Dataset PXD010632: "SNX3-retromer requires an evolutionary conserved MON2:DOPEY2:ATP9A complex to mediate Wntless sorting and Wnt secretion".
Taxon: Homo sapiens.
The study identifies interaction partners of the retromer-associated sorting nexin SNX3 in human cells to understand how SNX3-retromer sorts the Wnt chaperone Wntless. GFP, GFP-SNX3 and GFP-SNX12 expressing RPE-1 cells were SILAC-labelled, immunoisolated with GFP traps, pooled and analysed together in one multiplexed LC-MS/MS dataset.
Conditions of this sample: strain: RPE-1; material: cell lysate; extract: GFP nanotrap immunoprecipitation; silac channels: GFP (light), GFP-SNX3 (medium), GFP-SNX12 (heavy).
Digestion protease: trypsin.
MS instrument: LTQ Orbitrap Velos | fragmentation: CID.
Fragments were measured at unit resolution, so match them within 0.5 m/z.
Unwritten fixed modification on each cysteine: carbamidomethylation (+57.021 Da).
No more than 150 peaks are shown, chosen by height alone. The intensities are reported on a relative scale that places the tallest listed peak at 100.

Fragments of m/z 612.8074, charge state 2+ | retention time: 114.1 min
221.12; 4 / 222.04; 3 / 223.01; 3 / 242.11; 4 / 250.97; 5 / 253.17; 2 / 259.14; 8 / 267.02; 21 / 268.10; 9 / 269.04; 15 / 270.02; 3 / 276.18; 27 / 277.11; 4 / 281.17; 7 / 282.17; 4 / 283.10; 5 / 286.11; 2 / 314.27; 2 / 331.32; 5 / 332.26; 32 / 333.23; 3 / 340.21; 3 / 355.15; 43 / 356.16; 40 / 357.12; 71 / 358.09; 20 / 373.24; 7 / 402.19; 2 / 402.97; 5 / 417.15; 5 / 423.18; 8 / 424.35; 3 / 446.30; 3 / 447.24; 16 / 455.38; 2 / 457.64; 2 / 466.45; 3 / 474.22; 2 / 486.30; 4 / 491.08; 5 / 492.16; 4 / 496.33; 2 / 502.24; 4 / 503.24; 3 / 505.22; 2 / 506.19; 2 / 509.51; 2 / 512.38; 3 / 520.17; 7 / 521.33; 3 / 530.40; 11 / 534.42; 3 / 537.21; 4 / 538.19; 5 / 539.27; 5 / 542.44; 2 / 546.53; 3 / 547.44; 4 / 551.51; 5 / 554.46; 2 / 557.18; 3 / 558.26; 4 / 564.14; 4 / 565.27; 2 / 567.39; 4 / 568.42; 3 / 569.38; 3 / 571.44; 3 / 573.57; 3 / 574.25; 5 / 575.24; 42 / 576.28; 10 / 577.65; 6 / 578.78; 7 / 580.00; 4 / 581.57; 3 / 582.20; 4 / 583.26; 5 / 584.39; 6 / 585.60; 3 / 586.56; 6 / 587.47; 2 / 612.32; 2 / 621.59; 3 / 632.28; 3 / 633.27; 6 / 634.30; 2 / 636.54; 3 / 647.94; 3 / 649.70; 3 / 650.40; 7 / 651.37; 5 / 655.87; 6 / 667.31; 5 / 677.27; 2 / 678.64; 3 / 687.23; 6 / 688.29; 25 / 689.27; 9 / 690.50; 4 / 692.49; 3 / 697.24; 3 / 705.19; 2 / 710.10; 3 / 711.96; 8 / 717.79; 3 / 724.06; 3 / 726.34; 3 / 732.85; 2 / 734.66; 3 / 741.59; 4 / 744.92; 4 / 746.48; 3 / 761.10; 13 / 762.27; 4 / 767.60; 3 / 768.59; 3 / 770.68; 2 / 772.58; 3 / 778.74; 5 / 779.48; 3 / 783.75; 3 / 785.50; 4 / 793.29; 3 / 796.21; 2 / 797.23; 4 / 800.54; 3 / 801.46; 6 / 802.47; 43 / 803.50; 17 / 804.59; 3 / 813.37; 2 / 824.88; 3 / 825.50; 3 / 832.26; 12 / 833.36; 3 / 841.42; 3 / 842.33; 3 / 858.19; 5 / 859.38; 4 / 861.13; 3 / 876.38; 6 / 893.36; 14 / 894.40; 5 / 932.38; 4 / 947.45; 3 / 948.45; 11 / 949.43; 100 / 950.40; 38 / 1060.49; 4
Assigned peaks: y2 = 332.26, y3 = 447.24, y4 = 575.24, y5 = 688.29, y6 = 802.47, y7 = 949.43, b2 = 276.18, b3 = 423.18, b4 = 537.21, b5 = 650.40, b7 = 893.36, y8-H2O++ = 530.40, b2-NH3 = 259.14, b4-NH3 = 520.17, b5-H2O = 632.28, b5-NH3 = 633.27, b7-NH3 = 876.38, b3 13C = 424.35, b4-NH3 13C = 521.33, y4 13C = 576.28, b5-NH3 13C = 634.30, y5 13C = 689.27, y6 13C = 803.50, b7 13C = 894.40, y7 13C = 950.40
Putative peptide: FQFNLQDFR(+10.01), high
Mods: a heavy SILAC label on R9 | Formula: C51[13C]6H79N11[15N]4O15 | Precursor error: +3.2 ppm | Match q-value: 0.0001 | Protein match: Serine/threonine-protein kinase N2 (PKN2, Q16513) | Stretches of unproven order: F1-Q2, F8-R9